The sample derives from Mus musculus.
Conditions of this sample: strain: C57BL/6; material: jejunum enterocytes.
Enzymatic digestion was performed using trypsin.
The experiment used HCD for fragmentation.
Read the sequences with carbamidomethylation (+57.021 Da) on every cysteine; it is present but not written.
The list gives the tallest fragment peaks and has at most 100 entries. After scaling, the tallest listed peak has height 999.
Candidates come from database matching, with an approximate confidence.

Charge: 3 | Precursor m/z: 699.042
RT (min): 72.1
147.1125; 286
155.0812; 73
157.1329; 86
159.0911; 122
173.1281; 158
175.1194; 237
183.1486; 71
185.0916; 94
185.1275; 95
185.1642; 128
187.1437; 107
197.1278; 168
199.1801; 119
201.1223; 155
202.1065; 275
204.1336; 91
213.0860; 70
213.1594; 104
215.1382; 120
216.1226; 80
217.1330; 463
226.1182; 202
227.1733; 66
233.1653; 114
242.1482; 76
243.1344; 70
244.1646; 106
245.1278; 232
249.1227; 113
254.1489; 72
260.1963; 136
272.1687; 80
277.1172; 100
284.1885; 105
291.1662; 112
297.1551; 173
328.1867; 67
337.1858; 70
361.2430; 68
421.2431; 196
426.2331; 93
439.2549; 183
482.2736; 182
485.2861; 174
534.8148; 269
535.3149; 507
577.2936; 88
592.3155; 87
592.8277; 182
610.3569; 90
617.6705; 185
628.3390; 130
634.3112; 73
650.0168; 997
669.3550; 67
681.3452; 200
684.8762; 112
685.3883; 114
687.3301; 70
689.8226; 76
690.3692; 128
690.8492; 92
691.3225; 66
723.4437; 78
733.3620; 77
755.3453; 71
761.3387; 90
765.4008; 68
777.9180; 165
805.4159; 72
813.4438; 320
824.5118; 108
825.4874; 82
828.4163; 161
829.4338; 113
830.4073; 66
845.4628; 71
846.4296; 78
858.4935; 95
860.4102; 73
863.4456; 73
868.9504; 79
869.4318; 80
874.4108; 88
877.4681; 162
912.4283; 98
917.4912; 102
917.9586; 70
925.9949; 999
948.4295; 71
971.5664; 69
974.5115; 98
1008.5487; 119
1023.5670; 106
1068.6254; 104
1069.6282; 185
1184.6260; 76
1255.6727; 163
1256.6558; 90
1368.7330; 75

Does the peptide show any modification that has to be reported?
Negative.

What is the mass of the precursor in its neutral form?
2094.104 Da, which is the difference m/z − 1.00728 multiplied by 3.

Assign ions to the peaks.
147.1125: y1
159.0911: imm W
204.1336: y2
217.1330: a2
226.1182: int GPA
245.1278: b2
291.1662: y3
297.1551: int PQA
628.3390: y13^2
650.0168: y19^3
684.8762: y14^2
777.9180: y15^2
813.4438: y16^2
828.4163: y9
868.9504: y17-NH3^2
877.4681: y17^2
917.4912: y18-NH3^2
925.9949: y18^2
974.5115: y19^2
1255.6727: y13

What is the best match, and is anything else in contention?
  FPPQAWLSALRPSGPAQSGK 99%